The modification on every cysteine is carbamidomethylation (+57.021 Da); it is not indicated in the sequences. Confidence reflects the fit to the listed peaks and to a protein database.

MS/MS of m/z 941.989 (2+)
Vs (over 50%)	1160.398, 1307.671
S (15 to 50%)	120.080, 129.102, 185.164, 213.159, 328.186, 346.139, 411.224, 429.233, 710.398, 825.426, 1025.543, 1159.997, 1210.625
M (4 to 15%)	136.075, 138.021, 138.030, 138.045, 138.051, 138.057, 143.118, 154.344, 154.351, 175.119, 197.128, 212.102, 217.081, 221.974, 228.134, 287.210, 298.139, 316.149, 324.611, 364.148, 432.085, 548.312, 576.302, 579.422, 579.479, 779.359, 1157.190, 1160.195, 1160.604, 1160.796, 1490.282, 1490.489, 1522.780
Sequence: IVDTFPGQSIDFFGALR - 70%; LVDTFPGQSIDFFGALR - 25%
The sequence fits with Ile and with Leu.
Measured neutral mass: 1881.963 Da
Assignments (best match): 120.080 [Imm-F], 175.119 [y1], 185.164 [a2], 213.159 [b2], 217.081 [internal-DT], 298.139 [internal-VDT-18], 316.149 [internal-VDT], 328.186 [b3], 346.139 [internal-DTF-18], 364.148 [internal-DTF], 411.224 [b4-18], 429.233 [b4], 576.302 [b5], 710.398 [y6], 825.426 [y7], 1025.543 [y9], 1210.625 [y11], 1307.671 [y12]

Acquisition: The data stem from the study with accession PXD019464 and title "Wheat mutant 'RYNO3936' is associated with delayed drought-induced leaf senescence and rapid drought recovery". Species sampled: Triticum aestivum. Recorded for this sample: material: leaf. The protease here was trypsin. For these measurements the instrument was Orbitrap Fusion.